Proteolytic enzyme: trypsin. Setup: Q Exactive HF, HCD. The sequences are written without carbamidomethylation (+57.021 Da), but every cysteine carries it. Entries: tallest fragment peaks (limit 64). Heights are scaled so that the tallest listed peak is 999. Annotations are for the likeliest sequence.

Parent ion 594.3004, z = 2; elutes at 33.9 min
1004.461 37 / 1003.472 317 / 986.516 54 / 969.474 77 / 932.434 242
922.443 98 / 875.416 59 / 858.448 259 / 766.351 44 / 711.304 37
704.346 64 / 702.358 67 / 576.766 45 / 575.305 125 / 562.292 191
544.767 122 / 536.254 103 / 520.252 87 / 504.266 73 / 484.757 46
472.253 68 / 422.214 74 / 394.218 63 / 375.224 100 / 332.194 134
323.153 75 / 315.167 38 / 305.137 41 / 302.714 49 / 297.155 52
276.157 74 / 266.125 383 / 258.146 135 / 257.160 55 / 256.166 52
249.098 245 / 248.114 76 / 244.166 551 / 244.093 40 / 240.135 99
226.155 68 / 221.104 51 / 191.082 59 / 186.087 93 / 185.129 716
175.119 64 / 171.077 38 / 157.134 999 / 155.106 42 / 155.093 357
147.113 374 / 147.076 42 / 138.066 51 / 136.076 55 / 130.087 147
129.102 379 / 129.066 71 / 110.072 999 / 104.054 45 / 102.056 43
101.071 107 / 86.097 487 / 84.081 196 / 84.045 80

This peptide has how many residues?
12 residues.

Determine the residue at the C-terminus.
Lysine (K).

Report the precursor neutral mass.
1186.586 Da, obtained as 2 × (m/z − 1.00728).

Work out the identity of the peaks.
147.11 [y1] | 276.16 [y2] | 375.22 [y3] | 504.27 [y4] | 575.31 [y5] | 704.35 [y6] | 875.42 [y8] | 932.43 [y9] | 1003.47 [y10] | 185.13 [b2] | 256.17 [b3] | 129.10 [y1-H2O] | 130.09 [y1-NH3] | 258.15 [y2-H2O] | 157.13 [a2] | 186.09 [internal-AGG] | 84.05 [immonium E-H2O] | 84.08 [immonium K-NH3] | 86.10 [immonium L/I] | 102.06 [immonium E]

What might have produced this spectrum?
ALAGGNEAEVEK
How sure: 0.99

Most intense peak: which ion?
m/z 157.134, ion a2, the first 2 residues (AL), charge 1+, minus CO.

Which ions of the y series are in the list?
y1, y2, y3, y4, y5, y6, y8, y9 and y10.

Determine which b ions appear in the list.
b2 and b3.